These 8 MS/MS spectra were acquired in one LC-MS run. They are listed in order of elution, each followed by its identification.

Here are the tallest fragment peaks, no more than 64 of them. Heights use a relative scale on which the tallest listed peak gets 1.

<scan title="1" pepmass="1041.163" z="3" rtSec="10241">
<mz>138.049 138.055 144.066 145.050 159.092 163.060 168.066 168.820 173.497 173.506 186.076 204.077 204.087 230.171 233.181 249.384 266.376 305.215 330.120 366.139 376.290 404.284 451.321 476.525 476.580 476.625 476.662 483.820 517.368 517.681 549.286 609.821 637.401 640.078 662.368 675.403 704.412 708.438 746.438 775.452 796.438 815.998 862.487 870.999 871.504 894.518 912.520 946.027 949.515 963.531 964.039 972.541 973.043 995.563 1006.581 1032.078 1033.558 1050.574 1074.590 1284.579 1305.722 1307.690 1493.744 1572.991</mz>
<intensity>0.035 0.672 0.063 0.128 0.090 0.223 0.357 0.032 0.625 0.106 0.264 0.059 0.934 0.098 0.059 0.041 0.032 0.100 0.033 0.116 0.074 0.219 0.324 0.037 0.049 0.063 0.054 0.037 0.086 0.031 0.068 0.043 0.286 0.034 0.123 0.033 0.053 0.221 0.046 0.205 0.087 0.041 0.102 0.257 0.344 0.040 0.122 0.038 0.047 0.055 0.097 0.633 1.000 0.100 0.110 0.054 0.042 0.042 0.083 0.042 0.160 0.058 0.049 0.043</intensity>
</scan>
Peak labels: 451.32 y1+ +K[TMTpro], 637.40 y2+ +W, 708.44 y3+ +A, 894.52 y4+ +W, 995.56 y5+ +T, 404.28 b1+ +[TMTpro]-V, 517.37 b2+ +I, 746.44 b4+ +ND, 1033.56 b6+ +TW, 376.29 a1+, 138.06 HexNAc fragment, 144.07 HexNAc fragment, 168.07 HexNAc-2H2O, 186.08 HexNAc-H2O, 204.09 HexNAc, 366.14 HexHexNAc, 871.00 Y0++, 972.54 Y1++, 159.09 immonium W, 305.22 tag ion, 871.50 Y0++ isotope, 973.04 Y1++ isotope
Interpretation: [TMTpro]-VIN[Glycan:HexNAc2Hex6]DTWAWK[TMTpro] isolated at M+2
Estimated confidence: fairly high
Modifications: a TMTpro tag on the N-terminus, an N-glycan of composition HexNAc2Hex6 on N3 and a TMTpro tag on K9
Calculated monoisotopic mass: 3118.4613 Da
Matched intensity: 64%
Protein match: Hypoxia up-regulated protein 1 (Hyou1, Q9JKR6)
Species: Mus musculus
Measured neutral mass: 3120.467 Da (M+2 peak)

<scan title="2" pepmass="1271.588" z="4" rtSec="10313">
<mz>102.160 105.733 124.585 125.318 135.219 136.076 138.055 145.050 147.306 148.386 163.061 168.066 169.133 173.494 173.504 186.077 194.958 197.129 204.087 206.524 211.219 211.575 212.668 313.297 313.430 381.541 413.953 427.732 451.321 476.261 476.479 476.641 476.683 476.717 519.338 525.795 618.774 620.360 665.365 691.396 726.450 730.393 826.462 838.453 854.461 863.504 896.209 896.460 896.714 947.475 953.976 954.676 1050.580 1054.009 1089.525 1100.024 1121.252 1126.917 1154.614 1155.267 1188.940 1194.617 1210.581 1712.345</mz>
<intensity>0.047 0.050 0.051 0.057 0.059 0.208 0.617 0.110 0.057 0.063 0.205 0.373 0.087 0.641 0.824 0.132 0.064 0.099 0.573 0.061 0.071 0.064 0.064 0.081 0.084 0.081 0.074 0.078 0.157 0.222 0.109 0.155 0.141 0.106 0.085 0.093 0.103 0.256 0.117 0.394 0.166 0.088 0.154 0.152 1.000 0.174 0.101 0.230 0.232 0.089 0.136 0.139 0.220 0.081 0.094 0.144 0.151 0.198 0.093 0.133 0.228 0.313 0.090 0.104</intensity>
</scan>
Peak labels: 451.32 y1+ +K[TMTpro], 726.45 y3+ +FQ, 863.50 y4+ +H, 665.37 y8++, 620.36 b3+ +[TMTpro]-SLD, 691.40 b4+ +A, 854.46 b5+ +Y, 1050.58 b7+ +PV, 826.46 a5+, 138.06 HexNAc fragment, 168.07 HexNAc-2H2O, 186.08 HexNAc-H2O, 204.09 HexNAc, 896.21 Y1++++, 1126.92 Y0+++, 1194.62 Y1+++, 169.13 int. PV-CO, 197.13 int. PV, 136.08 immonium Y, 896.46 Y1++++ isotope, 896.71 Y1++++ 2nd isotope
Interpretation: [TMTpro]-SLDAYPVLNQAQAMEN[Glycan:HexNAc2Hex8]HTEVHFQK[TMTpro] isolated at M+2
Estimated confidence: fairly high
Modifications: a TMTpro tag on the N-terminus, an N-glycan of composition HexNAc2Hex8 on N16 and a TMTpro tag on K24
Calculated monoisotopic mass: 5080.3137 Da
Matched intensity: 51%
Protein match: Integrin alpha-3 (Itga3, Q62470)
Species: Mus musculus
Measured neutral mass: 5082.323 Da (M+2 peak)

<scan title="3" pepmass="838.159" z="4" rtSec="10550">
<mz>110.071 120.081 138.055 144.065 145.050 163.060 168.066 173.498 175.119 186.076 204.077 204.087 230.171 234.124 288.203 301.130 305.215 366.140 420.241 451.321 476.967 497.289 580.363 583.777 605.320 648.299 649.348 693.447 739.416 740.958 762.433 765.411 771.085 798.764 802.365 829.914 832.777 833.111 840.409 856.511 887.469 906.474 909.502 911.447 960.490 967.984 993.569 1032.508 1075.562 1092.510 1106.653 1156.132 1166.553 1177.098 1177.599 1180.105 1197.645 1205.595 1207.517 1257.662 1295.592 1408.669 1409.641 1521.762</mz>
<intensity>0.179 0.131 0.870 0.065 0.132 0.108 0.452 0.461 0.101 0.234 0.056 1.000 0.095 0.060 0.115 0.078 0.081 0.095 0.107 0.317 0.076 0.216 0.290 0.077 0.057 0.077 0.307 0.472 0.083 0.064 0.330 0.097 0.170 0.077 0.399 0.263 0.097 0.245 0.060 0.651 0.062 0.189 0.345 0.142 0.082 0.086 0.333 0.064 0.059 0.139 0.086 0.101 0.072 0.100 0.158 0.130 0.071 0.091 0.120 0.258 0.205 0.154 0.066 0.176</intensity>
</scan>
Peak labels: 451.32 y1+ +K[TMTpro], 580.36 y2+ +E, 693.45 y3+ +L, 856.51 y4+ +Y, 993.57 y5+ +H, 497.29 y5++, 1106.65 y6+ +L, 739.42 y9++ +EEI, 420.24 b1+ +[TMTpro]-D, 605.32 b3+ +NA, 1092.51 b7+, 1205.60 b8+ +I, 1177.60 a8+, 138.06 HexNAc fragment, 144.07 HexNAc fragment, 168.07 HexNAc-2H2O, 186.08 HexNAc-H2O, 204.09 HexNAc, 366.14 HexHexNAc, 771.09 Y0+++, 887.47 Y1+Fuc+++, 906.47 Y2+++, 960.49 Y3+++, 1156.13 Y0++, 1257.66 Y1++, 301.13 int. HY, 110.07 immonium H, 305.22 tag ion
Interpretation: [TMTpro]-DN[Glycan:HexNAc2Hex3Fuc1]ATQEEILHYLEK[TMTpro]
Estimated confidence: fairly high
Modifications: a TMTpro tag on the N-terminus, an N-glycan of composition HexNAc2Hex3Fuc1 on N2 and a TMTpro tag on K14
Calculated monoisotopic mass: 3348.6104 Da
Matched intensity: 57%
Protein match: Prosaposin (Psap, Q61207)
Species: Mus musculus
Measured neutral mass: 3348.607 Da

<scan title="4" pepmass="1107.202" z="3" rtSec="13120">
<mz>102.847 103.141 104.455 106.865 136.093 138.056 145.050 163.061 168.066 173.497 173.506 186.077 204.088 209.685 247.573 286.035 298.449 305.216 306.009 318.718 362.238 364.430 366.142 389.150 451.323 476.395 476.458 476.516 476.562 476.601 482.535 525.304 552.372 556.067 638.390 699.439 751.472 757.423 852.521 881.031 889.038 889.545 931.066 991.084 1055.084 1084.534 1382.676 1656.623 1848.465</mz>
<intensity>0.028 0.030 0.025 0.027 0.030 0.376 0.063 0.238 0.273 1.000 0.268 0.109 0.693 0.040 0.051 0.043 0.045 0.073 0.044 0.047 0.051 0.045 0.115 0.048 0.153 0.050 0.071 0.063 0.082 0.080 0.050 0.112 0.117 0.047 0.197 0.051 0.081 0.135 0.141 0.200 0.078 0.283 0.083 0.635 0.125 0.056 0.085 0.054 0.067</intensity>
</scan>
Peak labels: 451.32 y1+ +K[TMTpro], 552.37 y2+ +T, 699.44 y3+ +F, 362.24 b1+ +[TMTpro]-G, 525.30 b2+ +Y, 638.39 b3+ +L, 751.47 b4+ +L, 852.52 b5+ +T, 138.06 HexNAc fragment, 168.07 HexNAc-2H2O, 186.08 HexNAc-H2O, 204.09 HexNAc, 366.14 HexHexNAc, 889.55 Y0++, 991.08 Y1++, 305.22 tag ion
Interpretation: [TMTpro]-GYLLTLN[Glycan:HexNAc2Hex7]FTK[TMTpro] isolated at M+1
Estimated confidence: fairly high
Modifications: a TMTpro tag on the N-terminus, an N-glycan of composition HexNAc2Hex7 on N7 and a TMTpro tag on K10
Calculated monoisotopic mass: 3317.5920 Da
Matched intensity: 50%
Protein match: Lysosome-associated membrane glycoprotein 1 (Lamp1, P11438)
Species: Mus musculus
Measured neutral mass: 3318.584 Da (M+1 peak)

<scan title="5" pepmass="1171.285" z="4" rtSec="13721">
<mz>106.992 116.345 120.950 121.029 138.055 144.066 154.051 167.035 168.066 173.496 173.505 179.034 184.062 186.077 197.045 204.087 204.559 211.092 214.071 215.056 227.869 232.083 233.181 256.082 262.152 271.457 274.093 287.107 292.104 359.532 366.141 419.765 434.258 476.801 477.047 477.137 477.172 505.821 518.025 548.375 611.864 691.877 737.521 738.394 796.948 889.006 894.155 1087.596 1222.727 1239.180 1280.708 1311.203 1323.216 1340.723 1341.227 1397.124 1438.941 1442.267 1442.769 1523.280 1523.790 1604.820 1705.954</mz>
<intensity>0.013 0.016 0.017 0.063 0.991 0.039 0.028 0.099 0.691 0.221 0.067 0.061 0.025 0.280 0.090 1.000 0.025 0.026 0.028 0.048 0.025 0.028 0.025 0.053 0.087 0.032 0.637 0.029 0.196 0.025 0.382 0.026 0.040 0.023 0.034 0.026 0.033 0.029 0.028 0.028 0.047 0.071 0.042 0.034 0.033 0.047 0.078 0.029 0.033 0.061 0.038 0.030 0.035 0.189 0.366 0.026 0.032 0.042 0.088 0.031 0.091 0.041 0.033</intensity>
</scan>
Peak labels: 262.15 y2+ +SR, 737.52 b1+ +[TMTpro]-K[TMTpro], 505.82 b3++ +LC[Carbamidomethyl], 1222.73 b5+ +PD, 611.86 b5++, 691.88 b6++ +C[Carbamidomethyl], 796.95 b8++ +PL, 889.01 b10++ +LA, 138.06 HexNAc fragment, 144.07 HexNAc fragment, 168.07 HexNAc-2H2O, 186.08 HexNAc-H2O, 204.09 HexNAc, 274.09 NeuAc-H2O, 292.10 NeuAc, 366.14 HexHexNAc, 894.16 Y1+++, 1239.18 Y0++, 1340.72 Y1++, 1442.27 Y2++, 1523.28 Y3++, 1341.23 Y1++ isotope, 1442.77 Y2++ isotope, 1523.79 Y3++ isotope
Interpretation: [TMTpro]-K[TMTpro]LC[Carbamidomethyl]PDC[Carbamidomethyl]PLLAPLN[Glycan:HexNAc4Hex5NeuAc2]DSR
Estimated confidence: fairly high
Modifications: a TMTpro tag on the N-terminus, a TMTpro tag on K1, carbamidomethylation on C3, carbamidomethylation on C6 and an N-glycan of composition HexNAc4Hex5NeuAc2 on N13
Calculated monoisotopic mass: 4681.1152 Da
Matched intensity: 78%
Protein match: Alpha-2-HS-glycoprotein (AHSG, P12763)
Species: Bos taurus
Measured neutral mass: 4681.111 Da

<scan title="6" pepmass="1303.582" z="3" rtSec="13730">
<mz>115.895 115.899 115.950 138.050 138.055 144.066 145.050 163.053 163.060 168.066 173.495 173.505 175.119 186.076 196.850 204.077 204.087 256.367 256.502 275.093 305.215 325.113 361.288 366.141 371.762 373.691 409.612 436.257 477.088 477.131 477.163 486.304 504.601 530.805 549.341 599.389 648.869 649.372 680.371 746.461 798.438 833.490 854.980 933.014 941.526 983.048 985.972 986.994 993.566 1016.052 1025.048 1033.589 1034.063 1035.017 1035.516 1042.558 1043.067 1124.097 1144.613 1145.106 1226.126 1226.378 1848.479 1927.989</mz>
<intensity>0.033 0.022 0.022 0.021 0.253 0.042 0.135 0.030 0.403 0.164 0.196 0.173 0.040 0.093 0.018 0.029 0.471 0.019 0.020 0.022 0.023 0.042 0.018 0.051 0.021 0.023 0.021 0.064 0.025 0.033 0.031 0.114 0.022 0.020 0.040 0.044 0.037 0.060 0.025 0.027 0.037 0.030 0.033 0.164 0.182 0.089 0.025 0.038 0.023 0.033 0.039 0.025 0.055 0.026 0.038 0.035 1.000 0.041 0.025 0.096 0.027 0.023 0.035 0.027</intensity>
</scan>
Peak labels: 175.12 y1+ +R, 486.30 y4+ +PTL, 599.39 y5+ +L, 746.46 y6+ +F, 833.49 y7+ +S, 436.26 b1+ +[TMTpro]-M, 549.34 b2+ +I, 138.06 HexNAc fragment, 144.07 HexNAc fragment, 168.07 HexNAc-2H2O, 186.08 HexNAc-H2O, 204.09 HexNAc, 366.14 HexHexNAc, 941.53 Y0++, 1043.07 Y1++, 1144.61 Y2++, 305.22 tag ion
Interpretation: [TMTpro]-MIEN[Glycan:HexNAc2Hex10]GSLSFLPTLR
Estimated confidence: fairly high
Modifications: a TMTpro tag on the N-terminus and an N-glycan of composition HexNAc2Hex10 on N4
Calculated monoisotopic mass: 3907.7224 Da
Matched intensity: 52%
Protein match: Biglycan (Bgn, P28653)
Species: Mus musculus
Measured neutral mass: 3907.724 Da

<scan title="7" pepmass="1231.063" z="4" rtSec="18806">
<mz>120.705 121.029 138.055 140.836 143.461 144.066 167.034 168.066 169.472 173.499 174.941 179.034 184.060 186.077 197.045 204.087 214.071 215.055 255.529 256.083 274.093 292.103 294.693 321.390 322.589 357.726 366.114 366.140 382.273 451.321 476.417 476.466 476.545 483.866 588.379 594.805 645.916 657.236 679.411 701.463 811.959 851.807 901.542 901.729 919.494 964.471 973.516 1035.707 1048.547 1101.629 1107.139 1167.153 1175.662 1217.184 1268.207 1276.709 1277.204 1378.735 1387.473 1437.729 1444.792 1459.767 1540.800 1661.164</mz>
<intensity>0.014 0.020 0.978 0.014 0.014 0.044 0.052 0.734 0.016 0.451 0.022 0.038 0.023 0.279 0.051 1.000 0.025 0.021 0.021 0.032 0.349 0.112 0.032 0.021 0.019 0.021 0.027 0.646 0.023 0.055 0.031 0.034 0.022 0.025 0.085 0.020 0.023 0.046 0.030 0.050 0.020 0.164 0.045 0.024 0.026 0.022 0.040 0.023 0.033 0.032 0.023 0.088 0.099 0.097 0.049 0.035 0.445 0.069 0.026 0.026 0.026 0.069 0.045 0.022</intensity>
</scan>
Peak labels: 451.32 y1+ +K[TMTpro], 588.38 y2+ +H, 294.69 y2++, 701.46 y3+ +I, 901.54 y5+ +AE, 1101.63 y7+ +AE, 1444.79 y10+ +TEL, 679.41 b4+, 138.06 HexNAc fragment, 144.07 HexNAc fragment, 168.07 HexNAc-2H2O, 186.08 HexNAc-H2O, 204.09 HexNAc, 274.09 NeuAc-H2O, 292.10 NeuAc, 366.14 HexHexNAc, 657.24 HexHexNAcNeuAc, 851.81 Y1+++, 919.49 Y2+++, 973.52 Y3+++, 1175.66 Y0++, 1277.20 Y1++, 1378.74 Y2++, 1459.77 Y3++, 1540.80 Y4++
Interpretation: [TMTpro]-GLGFN[Glycan:HexNAc5Hex6NeuAc2]LTELAEAEIHK[TMTpro] isolated at M+1
Estimated confidence: fairly high
Modifications: a TMTpro tag on the N-terminus, an N-glycan of composition HexNAc5Hex6NeuAc2 on N5 and a TMTpro tag on K16
Calculated monoisotopic mass: 4919.2236 Da
Matched intensity: 78%
Protein match: Alpha-1-antiproteinase (SERPINA1, P34955)
Species: Bos taurus
Measured neutral mass: 4920.223 Da (M+1 peak)

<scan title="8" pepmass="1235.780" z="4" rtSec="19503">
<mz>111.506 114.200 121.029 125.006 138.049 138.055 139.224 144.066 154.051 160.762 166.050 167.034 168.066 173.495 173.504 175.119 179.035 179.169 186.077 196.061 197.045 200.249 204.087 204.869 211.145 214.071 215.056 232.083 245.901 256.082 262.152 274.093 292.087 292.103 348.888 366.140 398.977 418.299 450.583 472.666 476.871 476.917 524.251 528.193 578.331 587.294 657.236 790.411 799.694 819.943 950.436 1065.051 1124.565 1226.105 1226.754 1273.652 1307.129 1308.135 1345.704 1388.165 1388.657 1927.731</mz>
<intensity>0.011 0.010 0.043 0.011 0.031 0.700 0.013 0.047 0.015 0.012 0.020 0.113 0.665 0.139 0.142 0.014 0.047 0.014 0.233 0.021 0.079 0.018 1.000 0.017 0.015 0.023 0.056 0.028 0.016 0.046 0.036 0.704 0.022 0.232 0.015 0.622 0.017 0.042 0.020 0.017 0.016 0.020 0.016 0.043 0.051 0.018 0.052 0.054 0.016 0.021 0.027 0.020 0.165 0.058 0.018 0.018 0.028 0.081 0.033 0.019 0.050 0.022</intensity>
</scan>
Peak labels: 175.12 y1+ +R, 262.15 y2+ +S, 418.30 b1+ +[TMTpro]-L, 578.33 b2+ +C[Carbamidomethyl], 790.41 b4+ +PD, 950.44 b5+ +C[Carbamidomethyl], 1273.65 b8+ +PLL, 138.06 HexNAc fragment, 144.07 HexNAc fragment, 168.07 HexNAc-2H2O, 186.08 HexNAc-H2O, 204.09 HexNAc, 274.09 NeuAc-H2O, 292.10 NeuAc, 366.14 HexHexNAc, 528.19 Hex2HexNAc, 657.24 HexHexNAcNeuAc, 1124.57 Y1++, 1226.11 Y2++, 1307.13 Y3++, 1388.17 Y4++, 211.15 int. PL, 1388.66 Y4++ isotope
Interpretation: [TMTpro]-LC[Carbamidomethyl]PDC[Carbamidomethyl]PLLAPLNDSR plus an N-glycan near 2895 Da; its composition is open
Estimated confidence: fairly high
Measured neutral mass: 4939.091 Da

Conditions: Material from Mus musculus was analysed. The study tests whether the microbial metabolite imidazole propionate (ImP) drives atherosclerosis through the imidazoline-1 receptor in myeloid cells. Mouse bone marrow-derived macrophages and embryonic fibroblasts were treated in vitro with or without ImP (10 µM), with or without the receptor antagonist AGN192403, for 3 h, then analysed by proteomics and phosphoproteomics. Enzyme used for proteolysis: trypsin. Fragmentation: HCD; instrument: Orbitrap Fusion.